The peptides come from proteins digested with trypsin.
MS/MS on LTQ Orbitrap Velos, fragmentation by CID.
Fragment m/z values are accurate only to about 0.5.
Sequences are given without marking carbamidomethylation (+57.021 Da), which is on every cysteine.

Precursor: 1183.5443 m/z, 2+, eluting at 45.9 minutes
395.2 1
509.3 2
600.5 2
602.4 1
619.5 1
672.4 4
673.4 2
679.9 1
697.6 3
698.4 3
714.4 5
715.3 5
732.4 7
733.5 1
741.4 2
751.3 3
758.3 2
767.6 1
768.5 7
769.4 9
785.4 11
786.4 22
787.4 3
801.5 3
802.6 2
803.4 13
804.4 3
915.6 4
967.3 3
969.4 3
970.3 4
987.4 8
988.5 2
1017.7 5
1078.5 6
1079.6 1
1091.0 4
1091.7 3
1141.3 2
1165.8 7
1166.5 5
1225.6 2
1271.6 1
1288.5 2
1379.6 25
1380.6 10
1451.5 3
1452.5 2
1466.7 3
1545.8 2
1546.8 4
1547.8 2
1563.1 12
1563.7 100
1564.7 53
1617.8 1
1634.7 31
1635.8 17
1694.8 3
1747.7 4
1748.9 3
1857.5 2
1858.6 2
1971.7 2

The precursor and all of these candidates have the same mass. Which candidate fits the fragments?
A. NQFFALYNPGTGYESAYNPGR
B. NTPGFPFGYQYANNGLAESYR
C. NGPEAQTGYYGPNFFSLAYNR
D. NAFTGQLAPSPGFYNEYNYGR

Answer: D (NAFTGQLAPSPGFYNEYNYGR). Matched b and y ions per candidate: 4 for A, 1 for B, 2 for C and 25 for D.

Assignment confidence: 99%
Matched peaks:
mz,ion
395.2,y3
509.3,y4
672.4,y5
673.4,y5 M+1
714.4,b7-H2O
732.4,b7
733.5,b7 M+1
785.4,b8-H2O
786.4,b8-NH3
787.4,b8-NH3 M+1
801.5,y6
802.6,y6 M+1
803.4,b8
804.4,b8 M+1
915.6,y7
967.3,y17++
969.4,b10-H2O
970.3,b10-NH3
987.4,b10
988.5,b10 M+1
1017.7,y18++
1078.5,y8
1079.6,y8 M+1
1091.0,y19++
1225.6,y9
1288.5,b13
1379.6,y11
1380.6,y11 M+1
1466.7,y12
1545.8,y13-H2O
1546.8,y13-NH3
1563.7,y13
1564.7,y13 M+1
1634.7,y14
1635.8,y14 M+1
1694.8,b16
1747.7,y15
1748.9,y15 M+1